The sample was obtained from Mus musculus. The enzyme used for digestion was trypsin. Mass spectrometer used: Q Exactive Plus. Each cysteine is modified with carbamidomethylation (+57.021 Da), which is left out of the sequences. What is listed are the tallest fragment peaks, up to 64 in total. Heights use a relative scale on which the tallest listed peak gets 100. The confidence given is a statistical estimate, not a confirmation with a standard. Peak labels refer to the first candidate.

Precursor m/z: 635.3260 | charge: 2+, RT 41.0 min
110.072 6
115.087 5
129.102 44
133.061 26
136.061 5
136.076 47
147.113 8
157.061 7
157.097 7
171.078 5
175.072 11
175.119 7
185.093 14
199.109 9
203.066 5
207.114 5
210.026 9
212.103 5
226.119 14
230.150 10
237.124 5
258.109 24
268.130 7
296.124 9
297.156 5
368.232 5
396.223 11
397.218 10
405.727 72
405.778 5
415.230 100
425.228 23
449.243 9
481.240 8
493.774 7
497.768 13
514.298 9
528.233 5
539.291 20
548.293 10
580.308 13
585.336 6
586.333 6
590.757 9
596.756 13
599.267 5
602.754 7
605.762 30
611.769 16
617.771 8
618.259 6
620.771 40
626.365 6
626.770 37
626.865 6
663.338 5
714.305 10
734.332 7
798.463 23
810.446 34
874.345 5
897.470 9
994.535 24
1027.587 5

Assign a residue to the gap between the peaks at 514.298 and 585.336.
It works out to 71.038, which fits alanine (A) (residue mass 71.037).

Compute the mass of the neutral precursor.
M = (m/z − 1.00728) × 2 = 1268.637 Da.

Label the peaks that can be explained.
415.230 y4
405.727 y8^2
129.102 y1-H2O
810.446 y8
994.535 y10
258.109 b3-H2O
539.291 y11-H2O^2
497.768 y10^2
580.308 internal PSPQAV
396.223 internal PQAV
175.072 b2
548.293 y11^2
397.218 y8-NH3^2
514.298 y5
449.243 y9^2
481.240 internal PSPQA
147.113 y1
157.061 b2-H2O
585.336 y6
297.156 internal PQA

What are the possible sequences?
- SSTPSPQAVPGNK [99%]

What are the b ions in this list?
b2.

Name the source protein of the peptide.
Protein MCM10 homolog (Mcm10, Q0VBD2), residues 223 to 235.

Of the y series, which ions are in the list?
y1, y4, y5, y6, y8, y9, y10 and y11.